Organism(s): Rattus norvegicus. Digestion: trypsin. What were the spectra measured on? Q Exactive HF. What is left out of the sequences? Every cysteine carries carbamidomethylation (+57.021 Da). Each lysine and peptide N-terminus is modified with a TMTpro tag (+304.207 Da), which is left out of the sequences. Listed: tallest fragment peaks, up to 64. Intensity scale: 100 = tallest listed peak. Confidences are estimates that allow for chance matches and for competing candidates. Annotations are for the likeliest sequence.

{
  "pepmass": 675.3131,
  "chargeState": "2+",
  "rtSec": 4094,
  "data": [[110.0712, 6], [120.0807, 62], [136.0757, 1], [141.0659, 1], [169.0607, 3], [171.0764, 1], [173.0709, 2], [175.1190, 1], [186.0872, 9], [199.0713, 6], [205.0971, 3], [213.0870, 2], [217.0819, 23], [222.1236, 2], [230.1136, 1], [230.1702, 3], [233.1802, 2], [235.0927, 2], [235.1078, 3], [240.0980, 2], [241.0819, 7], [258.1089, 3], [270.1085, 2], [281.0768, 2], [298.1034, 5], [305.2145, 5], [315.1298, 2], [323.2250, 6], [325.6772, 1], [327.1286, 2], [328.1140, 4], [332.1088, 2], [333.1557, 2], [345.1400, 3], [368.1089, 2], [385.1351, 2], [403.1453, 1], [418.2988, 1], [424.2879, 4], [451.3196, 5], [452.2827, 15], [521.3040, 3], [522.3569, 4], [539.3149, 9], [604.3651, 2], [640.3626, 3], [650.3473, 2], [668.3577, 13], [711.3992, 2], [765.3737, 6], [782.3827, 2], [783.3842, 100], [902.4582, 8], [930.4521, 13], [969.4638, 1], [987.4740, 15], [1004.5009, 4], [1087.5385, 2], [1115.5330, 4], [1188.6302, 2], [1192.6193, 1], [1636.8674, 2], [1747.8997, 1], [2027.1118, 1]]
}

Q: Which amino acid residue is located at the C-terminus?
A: Serine [S].

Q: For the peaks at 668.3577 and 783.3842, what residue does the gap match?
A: The spacing of 115.0265 matches aspartate (D), whose residue mass is 115.0269.

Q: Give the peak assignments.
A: 235.0927 (y2) | 452.2827 (b1) | 539.3149 (b2) | 668.3577 (b3) | 783.3842 (b4) | 930.4521 (b5) | 987.4740 (b6) | 1115.5330 (b7) | 217.0819 (y2-H2O) | 345.1400 (y3-H2O) | 403.1453 (y4-NH3) | 521.3040 (b2-H2O) | 650.3473 (b3-H2O) | 765.3737 (b4-H2O) | 969.4638 (b6-H2O) | 424.2879 (a1) | 640.3626 (a3) | 902.4582 (a5) | 1087.5385 (a7) | 186.0872 (int GQ) | 205.0971 (int FG) | 230.1136 (int QE-CO) | 240.0980 (int QE-H2O) | 258.1089 (int QE) | 315.1298 (int GQE) | 332.1088 (int SED) | 333.1557 (int FGQ) | 120.0807 (immonium F) | 305.2145 (tag ion)

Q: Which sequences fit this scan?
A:
- FSEDFGQES (confidence 0.99)